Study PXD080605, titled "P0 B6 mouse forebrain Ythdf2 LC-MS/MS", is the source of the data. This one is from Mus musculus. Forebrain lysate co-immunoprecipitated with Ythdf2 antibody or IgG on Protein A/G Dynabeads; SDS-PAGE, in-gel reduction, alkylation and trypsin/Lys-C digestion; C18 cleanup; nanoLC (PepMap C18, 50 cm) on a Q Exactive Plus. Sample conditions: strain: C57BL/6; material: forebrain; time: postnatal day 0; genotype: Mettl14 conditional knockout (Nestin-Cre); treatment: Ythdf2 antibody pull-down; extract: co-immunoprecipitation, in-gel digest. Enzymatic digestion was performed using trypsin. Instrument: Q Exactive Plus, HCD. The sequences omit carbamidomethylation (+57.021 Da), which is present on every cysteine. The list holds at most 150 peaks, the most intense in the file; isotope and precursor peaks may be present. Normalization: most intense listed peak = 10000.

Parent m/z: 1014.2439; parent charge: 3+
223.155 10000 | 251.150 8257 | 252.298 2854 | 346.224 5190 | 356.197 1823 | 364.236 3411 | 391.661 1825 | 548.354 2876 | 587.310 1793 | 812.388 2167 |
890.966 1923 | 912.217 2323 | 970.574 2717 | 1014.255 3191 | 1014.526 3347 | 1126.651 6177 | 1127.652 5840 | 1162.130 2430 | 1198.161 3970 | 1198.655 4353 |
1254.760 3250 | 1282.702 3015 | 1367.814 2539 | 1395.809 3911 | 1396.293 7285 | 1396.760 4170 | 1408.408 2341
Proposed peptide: HILLAVANDEELNQLLKGVTIASGGVLPR
Confidence in the match: good, 90%
Also possible: none in contention
Modified residues: none
Calculated monoisotopic mass: 3039.7081 Da
Share of listed intensity explained: 58%
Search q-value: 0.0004
Protein match: Core histone macro-H2A.2 (Macroh2a2, Q8CCK0)
Location: 80-108
Species: Mus musculus
Precursor neutral mass: 3039.710 Da
Order not fixed by the main ion series: H1-I2, V6-A7, N8-L15, G18-V19, T20-R29
Peaks accounted for:
- a2, 223.16
- b2, 251.15
- b3-H2O, 346.22
- b3, 364.24
- b5, 548.35
- y10, 970.57
- y12, 1126.65
- y12 isotope, 1127.65
- y22 2+, 1162.13
- y13, 1254.76
- y25 2+, 1282.70
- y14, 1367.81
- y27 2+, 1395.81